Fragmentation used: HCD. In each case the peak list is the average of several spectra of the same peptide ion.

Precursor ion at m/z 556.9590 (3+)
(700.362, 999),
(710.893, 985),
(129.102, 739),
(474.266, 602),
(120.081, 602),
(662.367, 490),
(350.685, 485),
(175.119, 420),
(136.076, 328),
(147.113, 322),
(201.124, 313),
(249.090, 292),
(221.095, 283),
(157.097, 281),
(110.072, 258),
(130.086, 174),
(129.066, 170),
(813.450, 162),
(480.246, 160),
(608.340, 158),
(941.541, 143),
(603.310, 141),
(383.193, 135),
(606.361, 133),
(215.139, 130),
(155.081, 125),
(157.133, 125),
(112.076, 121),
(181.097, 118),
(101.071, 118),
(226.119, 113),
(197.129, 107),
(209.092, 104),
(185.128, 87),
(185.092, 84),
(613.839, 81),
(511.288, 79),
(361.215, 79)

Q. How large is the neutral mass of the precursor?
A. 1667.855 Da, from (m/z − 1.00728) × 3.

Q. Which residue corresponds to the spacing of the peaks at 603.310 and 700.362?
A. Gap 97.052: proline (P), residue mass 97.053.

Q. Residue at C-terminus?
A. R = arginine.

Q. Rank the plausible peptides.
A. M(ox)TPPGLDKLPEAVER (confidence 99%)

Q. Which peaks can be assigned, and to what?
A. y1 = 175.119 | y4 = 474.266 | y5 = 603.310 | y6 = 700.362 | y6 2+ = 350.685 | y7 = 813.450 | y8 = 941.541 | y11 2+ = 613.839 | y12 2+ = 662.367 | y13 2+ = 710.893 | b2 = 249.090 | b2-CH4SO = 185.092 | a2 = 221.095 | int PG = 155.081 | int PGLD = 383.193 | int PPGLD = 480.246 | int PGLDK = 511.288 | int PPGLDK = 608.340

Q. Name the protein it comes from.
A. UDP-N-acetylmuramoylalanine--D-glutamate ligase (murD, P14900), residues 39 to 53.

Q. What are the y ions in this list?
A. y1, y4, y5, y6, y7, y8, y11, y12 and y13.